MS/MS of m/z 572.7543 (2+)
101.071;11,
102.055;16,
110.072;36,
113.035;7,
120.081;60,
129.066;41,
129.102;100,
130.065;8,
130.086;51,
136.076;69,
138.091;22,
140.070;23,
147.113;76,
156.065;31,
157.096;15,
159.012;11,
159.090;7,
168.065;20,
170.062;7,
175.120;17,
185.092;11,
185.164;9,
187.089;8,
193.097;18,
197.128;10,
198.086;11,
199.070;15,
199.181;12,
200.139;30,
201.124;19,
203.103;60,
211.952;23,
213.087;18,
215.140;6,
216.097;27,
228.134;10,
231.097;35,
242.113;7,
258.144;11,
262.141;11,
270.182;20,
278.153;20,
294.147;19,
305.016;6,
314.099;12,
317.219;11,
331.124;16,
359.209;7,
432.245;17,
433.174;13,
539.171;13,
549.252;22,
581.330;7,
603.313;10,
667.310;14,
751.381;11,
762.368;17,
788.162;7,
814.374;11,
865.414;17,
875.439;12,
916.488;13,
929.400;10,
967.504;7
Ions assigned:
147.11	y1 +K
278.15	y2 +M
667.31	y5 +M(ox)EI
814.37	y6 +F
929.40	y7 +D
216.10	b2 +TN
331.12	b3 +D
129.10	y1-H2O
130.09	y1-NH3
603.31	y5-CH4SO
865.41	y7-CH4SO
198.09	b2-H2O
199.07	b2-NH3
314.10	b3-NH3
102.06	imm E
120.08	imm F
Match: TNDFM(ox)EIMK, 0.60; else TNDFMEIM(ox)K, 0.35
Localization is not certain.
Taxon: Bacillus subtilis; Observed mass: 1143.494 Da

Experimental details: In terms of species, the sample is from Bacillus subtilis subsp. subtilis str. 168. Proteins were cut into peptides with trypsin. Instrument | Q Exactive.